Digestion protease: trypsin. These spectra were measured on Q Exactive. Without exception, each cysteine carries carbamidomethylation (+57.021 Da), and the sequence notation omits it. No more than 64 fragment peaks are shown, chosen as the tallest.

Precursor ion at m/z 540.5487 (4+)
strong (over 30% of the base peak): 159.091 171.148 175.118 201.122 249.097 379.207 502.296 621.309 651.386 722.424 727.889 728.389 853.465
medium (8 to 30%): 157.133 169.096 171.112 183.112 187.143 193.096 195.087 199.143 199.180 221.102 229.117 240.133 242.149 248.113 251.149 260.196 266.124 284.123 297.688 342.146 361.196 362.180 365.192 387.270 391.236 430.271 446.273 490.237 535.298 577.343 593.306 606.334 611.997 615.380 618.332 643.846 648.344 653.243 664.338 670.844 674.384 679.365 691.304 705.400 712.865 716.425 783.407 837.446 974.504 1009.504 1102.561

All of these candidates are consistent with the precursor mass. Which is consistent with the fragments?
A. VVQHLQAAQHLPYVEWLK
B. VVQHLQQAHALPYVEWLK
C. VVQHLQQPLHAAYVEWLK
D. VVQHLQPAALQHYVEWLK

Answer D: VVQHLQPAALQHYVEWLK. Tally of matched b and y ions: 8 for A, 8 for B, 8 for C and 12 for D.

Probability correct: 99%
What each peak is:
* 159.09 = Imm-W
* 171.15 = a2
* 199.14 = b2
* 240.13 = internal-PAA
* 260.20 = y2
* 365.19 = internal-VQH
* 379.21 = internal-QHL
* 446.27 = y3
* 577.34 = b5
* 618.33 = internal-PAALQH
* 643.85 = y10++
* 670.84 = y11-NH3++
* 674.38 = y5
* 679.37 = y11++
* 705.40 = b6
* 727.89 = y12++
* 728.39 = y12++ M+1
* 783.41 = y13-NH3++
* 837.45 = y6
* 974.50 = y7
* 1102.56 = y8